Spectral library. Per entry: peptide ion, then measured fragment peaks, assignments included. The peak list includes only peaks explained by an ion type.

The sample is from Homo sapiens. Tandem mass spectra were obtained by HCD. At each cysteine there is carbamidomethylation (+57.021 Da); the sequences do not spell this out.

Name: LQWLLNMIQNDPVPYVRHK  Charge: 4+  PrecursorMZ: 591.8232
```
101.072=104 "Q immonium"
104.054=210 "M immonium"
110.072=211 "H immonium"
129.103=66 "y1-H2O"
130.087=52 "y1-NH3"
136.076=114 "Y immonium"
147.113=52 "y1"
159.092=203 "W immonium"
169.134=278 "internal PV-CO"
197.129=111 "internal PV"
213.088=44 "internal DP"
218.096=29 "internal NM-CO"
225.124=77 "b2-NH3"
228.135=85 "internal LN"
230.077=40 "internal ND"
233.129=50 "internal PY-CO"
242.150=336 "b2"
243.110=46 "internal QN"
246.091=39 "internal NM"
261.124=64 "internal PY"
266.162=46 "y2-H2O"
272.176=111 "internal WL-CO"
284.174=34 "y2"
300.171=88 "internal WL"
315.146=30 "internal QW"
327.130=69 "internal NDP"
341.218=40 "internal LLN"
358.136=86 "internal QND"
359.175=79 "internal LNM"
400.233=175 "y6²⁺"
411.203=57 "b3-NH3"
413.255=42 "internal WLL"
428.230=184 "b3"
440.274=74 "y3"
498.294=39 "y8²⁺"
513.321=29 "a4"
516.294=83 "internal PYVR"
539.342=75 "y4"
541.315=107 "b4"
653.355=46 "internal PYVRH"
654.400=45 "b5"
667.851=37 "y11-H2O²⁺"
668.348=84 "y11-NH3²⁺"
702.407=92 "y5"
751.415=52 "b6-NH3"
768.442=78 "b6"
782.433=101 "y6-NH3"
799.459=999 "y6"
898.528=38 "y7"
995.582=372 "y8"
1224.661=30 "y10"
```
Assignment confidence: 0.99

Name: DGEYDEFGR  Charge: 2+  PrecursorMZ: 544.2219
```
136.076=267 "Y immonium"
145.062=112 "a2"
155.046=17 "b2-H2O"
158.093=23 "y1-NH3"
173.056=261 "b2"
175.119=34 "y1"
187.072=80 "internal GE"
215.113=16 "y2-NH3"
232.141=114 "y2"
274.105=40 "a3"
279.097=72 "internal YD"
284.089=90 "b3-H2O"
302.098=293 "b3"
362.183=31 "y3-NH3"
379.209=299 "y3"
393.678=29 "y6²⁺"
490.243=22 "y4-H2O"
508.254=373 "y4"
605.266=28 "y5-H2O"
623.280=763 "y5"
786.344=999 "y6"
897.381=31 "y7-H2O"
915.386=43 "y7"
```
Assignment confidence: 0.99

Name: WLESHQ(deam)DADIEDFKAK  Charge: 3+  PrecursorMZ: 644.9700
```
110.072=282 "H immonium"
120.081=480 "F immonium"
129.103=999 "y1-H2O"
130.086=216 "y1-NH3"
147.113=440 "y1"
159.092=992 "W immonium"
187.072=80 "internal DA"
201.124=494 "y2-NH3"
215.140=102 "internal LE-CO"
218.150=361 "y2"
225.098=135 "internal SH"
229.119=98 "internal DI"
243.135=110 "internal LE"
272.176=689 "a2"
276.170=294 "internal FK"
304.676=78 "y5²⁺"
346.245=274 "y3"
358.160=75 "internal DIE"
493.314=804 "y4"
608.343=573 "y5"
709.339=124 "y12²⁺"
719.373=230 "y6-H2O"
737.384=630 "y6"
743.840=75 "y13-H2O²⁺"
808.860=82 "y14-NH3²⁺"
850.464=323 "y7"
879.356=101 "b7-H2O"
880.358=230 "b7-NH3"
897.370=116 "b7"
951.384=254 "b8-NH3"
965.482=84 "y8"
1065.436=421 "b9-H2O"
1066.414=702 "b9-NH3"
1083.438=301 "b9"
1151.547=112 "y10"
1280.615=120 "y11"
```
Assignment confidence: 0.99

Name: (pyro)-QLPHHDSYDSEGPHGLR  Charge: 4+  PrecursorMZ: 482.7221
```
110.071=340 "H immonium"
136.076=723 "Y immonium"
175.119=229 "y1"
197.128=999 "a2"
207.125=53 "internal PH-CO"
225.124=115 "b2"
235.119=536 "internal PH"
241.645=111 "y4²⁺"
253.093=113 "internal HD"
275.124=74 "internal HH"
290.171=124 "y5²⁺"
318.683=763 "y6²⁺"
345.225=545 "y3"
356.165=208 "b6²⁺"
374.197=320 "y7-H2O²⁺"
383.202=78 "y7²⁺"
390.675=80 "b7-H2O²⁺"
399.682=115 "b7²⁺"
426.712=613 "y8²⁺"
478.473=209 "p-NH3⁴⁺"
490.552=278 "y13³⁺"
536.241=372 "y14³⁺"
536.573=519 "y14³⁺+i"
538.726=274 "b9²⁺"
565.766=282 "y10²⁺"
568.584=239 "y15³⁺"
568.921=358 "y15³⁺+i"
579.337=215 "y5"
609.277=99 "y11²⁺"
636.359=665 "y6"
711.317=73 "b6"
726.803=75 "y13-NH3²⁺"
735.318=527 "y13²⁺"
780.342=128 "b7-H2O"
798.352=124 "b7"
852.435=120 "y8"
967.449=91 "y9"
```
Assignment confidence: 0.99